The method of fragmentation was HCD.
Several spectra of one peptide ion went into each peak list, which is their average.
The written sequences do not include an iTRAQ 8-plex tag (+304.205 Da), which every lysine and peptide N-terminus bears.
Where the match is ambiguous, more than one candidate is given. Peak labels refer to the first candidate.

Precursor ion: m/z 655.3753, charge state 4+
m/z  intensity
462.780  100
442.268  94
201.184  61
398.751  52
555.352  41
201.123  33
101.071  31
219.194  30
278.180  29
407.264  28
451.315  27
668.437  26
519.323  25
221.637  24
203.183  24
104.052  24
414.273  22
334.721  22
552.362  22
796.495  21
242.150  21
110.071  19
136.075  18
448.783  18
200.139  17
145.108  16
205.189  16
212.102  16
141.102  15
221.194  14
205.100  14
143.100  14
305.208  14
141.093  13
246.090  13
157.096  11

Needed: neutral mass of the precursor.
First m/z − 1.00728, then × 4: 2617.472 Da.

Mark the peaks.
y_1+ +K (451.315); y_2+ +T (552.362); b_1+ +H (442.268); b_1++ (221.637); b_2+ +I (555.352); b_2++ (278.180); b_3+ +L (668.437); b_3++ (334.721); b_4+ +Q (796.495); b_4++ (398.751); b_5++ +Q (462.780); b_6++ +L (519.323); a_1+ (414.273); internal-LQ (242.150); internal-MN (246.090); Q immonium (101.071); M immonium (104.052); H immonium (110.071); whole tag (305.208)

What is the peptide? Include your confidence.
HILQQLQTMNIVDLDTK
ID confidence: firm

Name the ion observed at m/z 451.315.
m/z 451.315 = y_1+; the last residue (K), charge 1+.

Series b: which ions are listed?
b1, b2, b3, b4, b5 and b6.

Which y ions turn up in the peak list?
y1 and y2.

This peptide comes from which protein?
Small ribosomal subunit protein eS19x (RPS19C, Q9FNP8), residues 103 to 119.